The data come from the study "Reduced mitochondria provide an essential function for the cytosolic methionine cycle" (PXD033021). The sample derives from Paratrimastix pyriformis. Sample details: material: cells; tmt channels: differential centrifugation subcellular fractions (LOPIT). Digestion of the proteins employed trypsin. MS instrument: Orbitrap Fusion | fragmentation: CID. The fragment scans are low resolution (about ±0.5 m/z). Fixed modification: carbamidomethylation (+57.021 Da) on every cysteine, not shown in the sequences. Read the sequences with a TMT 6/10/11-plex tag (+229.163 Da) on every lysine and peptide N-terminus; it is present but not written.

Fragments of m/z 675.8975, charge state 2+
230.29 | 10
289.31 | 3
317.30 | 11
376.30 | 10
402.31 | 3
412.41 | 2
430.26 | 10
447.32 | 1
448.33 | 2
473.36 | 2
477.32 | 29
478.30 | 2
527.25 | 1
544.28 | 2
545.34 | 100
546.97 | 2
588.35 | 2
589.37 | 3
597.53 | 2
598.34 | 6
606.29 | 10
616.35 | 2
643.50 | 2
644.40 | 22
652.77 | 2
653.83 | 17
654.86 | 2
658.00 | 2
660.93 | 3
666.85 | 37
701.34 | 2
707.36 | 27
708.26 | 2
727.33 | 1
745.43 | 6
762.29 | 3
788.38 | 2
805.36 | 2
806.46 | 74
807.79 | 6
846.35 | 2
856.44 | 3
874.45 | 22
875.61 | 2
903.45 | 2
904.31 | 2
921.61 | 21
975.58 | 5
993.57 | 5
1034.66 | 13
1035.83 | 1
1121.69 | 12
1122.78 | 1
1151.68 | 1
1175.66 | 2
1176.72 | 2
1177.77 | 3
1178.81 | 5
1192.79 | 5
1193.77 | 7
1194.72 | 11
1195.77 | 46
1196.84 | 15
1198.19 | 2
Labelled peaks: a1 = 289.31, b1 = 317.30, y1 = 376.30, a2 = 402.31, b2 = 430.26, y2 = 477.32, y2+i = 478.30, b3 = 545.34, y3-NH3 = 589.37, y3 = 606.29, a4 = 616.35, b4 = 644.40, prec-H2O^2 = 666.85, y4 = 707.36, y4+i = 708.26, b5 = 745.43, y5 = 806.46, b6-H2O = 856.44, b6 = 874.45, b6+i = 875.61, y6 = 921.61, b7 = 975.58, y7 = 1034.66, y7+i = 1035.83
First choice: SLDVTETK [99%]
Molecular formula: C53[13C]8H105N11[15N]2O20
Calculated monoisotopic mass: 1349.7808 Da
Precursor mass error: -0.3 ppm
Intensity explained: 68%
Species: Paratrimastix pyriformis
Precursor neutral mass: 1349.780 Da